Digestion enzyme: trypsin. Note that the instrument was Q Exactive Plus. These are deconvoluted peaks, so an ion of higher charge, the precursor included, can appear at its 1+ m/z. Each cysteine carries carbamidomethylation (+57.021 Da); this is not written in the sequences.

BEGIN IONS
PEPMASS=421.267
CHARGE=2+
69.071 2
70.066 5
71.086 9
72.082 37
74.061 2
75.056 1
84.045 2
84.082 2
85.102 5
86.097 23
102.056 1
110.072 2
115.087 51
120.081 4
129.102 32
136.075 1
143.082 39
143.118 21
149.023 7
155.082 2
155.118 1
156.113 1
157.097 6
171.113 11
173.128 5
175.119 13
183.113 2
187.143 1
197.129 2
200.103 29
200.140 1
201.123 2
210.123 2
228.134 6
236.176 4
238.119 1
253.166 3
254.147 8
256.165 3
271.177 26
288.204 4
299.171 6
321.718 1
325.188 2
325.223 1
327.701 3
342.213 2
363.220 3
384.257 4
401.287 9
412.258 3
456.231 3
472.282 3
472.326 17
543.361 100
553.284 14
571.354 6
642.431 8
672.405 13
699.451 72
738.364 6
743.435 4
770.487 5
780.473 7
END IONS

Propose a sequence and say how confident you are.
1. AAKAPAKGK (confidence 85%)
2. something else (confidence 15%)

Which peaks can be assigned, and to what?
[(70.07, "immonium P"), (84.08, "immonium K-17"), (115.09, "a2"), (129.10, "y1-18"), (143.08, "b2"), (253.17, "b3-18"), (254.15, "b3-17"), (271.18, "b3"), (325.19, "b4-17"), (342.21, "b4"), (412.26, "precursor-18^2+"), (571.35, "y6"), (699.45, "y7"), (770.49, "y8")]

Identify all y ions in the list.
y6, y7 and y8.